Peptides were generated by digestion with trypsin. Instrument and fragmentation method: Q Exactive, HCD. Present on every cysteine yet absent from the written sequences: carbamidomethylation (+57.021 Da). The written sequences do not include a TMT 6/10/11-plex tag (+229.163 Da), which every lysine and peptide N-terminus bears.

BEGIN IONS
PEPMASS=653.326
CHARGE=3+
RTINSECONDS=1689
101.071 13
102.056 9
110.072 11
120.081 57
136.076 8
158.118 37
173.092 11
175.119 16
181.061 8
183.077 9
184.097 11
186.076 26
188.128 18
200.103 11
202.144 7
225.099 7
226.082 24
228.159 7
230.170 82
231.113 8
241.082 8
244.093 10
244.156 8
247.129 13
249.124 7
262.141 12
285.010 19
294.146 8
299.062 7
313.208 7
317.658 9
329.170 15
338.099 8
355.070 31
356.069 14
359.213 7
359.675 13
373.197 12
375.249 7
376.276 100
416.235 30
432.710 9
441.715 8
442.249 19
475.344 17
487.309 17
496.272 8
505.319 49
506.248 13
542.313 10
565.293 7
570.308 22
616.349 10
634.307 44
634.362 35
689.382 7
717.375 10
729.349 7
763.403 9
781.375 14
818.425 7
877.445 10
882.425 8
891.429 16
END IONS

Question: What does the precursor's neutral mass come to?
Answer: 1956.956 Da, from (m/z − 1.00728) × 3.

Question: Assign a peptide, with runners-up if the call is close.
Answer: M[+15.9949]EQFTAQNEEEK (99%)

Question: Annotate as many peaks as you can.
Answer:
376.276 → y1
505.319 → y2
634.362 → y3
763.403 → y4
877.445 → y5
506.248 → b2
634.307 → b3
781.375 → b4
882.425 → b5
487.309 → y2-18
244.156 → y2-18^2
616.349 → y3-18
373.197 → y4-18^2
442.249 → b2-64
570.308 → b3-64
717.375 → b4-64
818.425 → b5-64
101.071 → immonium Q
102.056 → immonium E
120.081 → immonium F
230.170 → cleaved tag